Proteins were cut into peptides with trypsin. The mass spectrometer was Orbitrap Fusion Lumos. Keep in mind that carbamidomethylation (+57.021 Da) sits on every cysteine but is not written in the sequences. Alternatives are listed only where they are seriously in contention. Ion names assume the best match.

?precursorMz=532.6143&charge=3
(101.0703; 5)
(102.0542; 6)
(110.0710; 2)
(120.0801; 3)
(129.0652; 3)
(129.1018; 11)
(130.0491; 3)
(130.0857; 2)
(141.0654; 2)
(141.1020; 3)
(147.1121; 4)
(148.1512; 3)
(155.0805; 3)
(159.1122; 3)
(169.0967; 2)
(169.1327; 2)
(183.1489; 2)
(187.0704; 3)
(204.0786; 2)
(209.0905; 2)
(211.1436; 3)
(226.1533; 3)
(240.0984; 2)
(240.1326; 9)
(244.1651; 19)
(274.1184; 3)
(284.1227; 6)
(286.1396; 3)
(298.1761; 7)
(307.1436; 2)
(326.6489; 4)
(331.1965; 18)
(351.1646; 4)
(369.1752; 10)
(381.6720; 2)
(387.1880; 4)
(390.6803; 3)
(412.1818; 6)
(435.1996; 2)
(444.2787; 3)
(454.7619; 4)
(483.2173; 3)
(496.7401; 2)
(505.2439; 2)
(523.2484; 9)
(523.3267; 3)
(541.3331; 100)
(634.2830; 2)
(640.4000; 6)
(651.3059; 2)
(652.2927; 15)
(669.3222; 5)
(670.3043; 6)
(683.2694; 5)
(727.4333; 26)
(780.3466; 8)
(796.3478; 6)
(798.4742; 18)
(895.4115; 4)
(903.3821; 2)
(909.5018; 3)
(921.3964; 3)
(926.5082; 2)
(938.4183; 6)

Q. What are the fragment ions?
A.
101.0703,Imm-Q
102.0542,a1
129.1018,y1-H2O
130.0857,y1-NH3
147.1121,y1
155.0805,int PG
183.1489,int PL-CO
187.0704,int GE
211.1436,int PL
226.1533,y2-H2O
240.1326,b2-H2O
244.1651,y2
284.1227,int EPG
298.1761,int PLS
326.6489,b6-H2O(2+)
331.1965,y3
369.1752,b3-H2O
387.1880,b3
390.6803,b7-H2O(2+)
412.1818,int PGEQ
435.1996,b8(2+)
444.2787,y4
454.7619,y9-H2O(2+)
483.2173,int PGEQA
523.2484,b5-H2O
523.3267,y5-H2O
541.3331,y5
640.4000,y6
652.2927,b6-H2O
670.3043,b6
727.4333,y7
780.3466,b7-H2O
798.4742,y8
909.5018,y9-NH3
938.4183,b9-H2O

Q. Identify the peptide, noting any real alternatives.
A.
1) EKEPGEQASVPLSPK | firm, 99%

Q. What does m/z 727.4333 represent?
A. m/z 727.4333 corresponds to y7, i.e. the last 7 residues (SVPLSPK), charge 1+.

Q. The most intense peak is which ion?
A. That's y5 at m/z 541.3331, in other words the last 5 residues (PLSPK), charge 1+.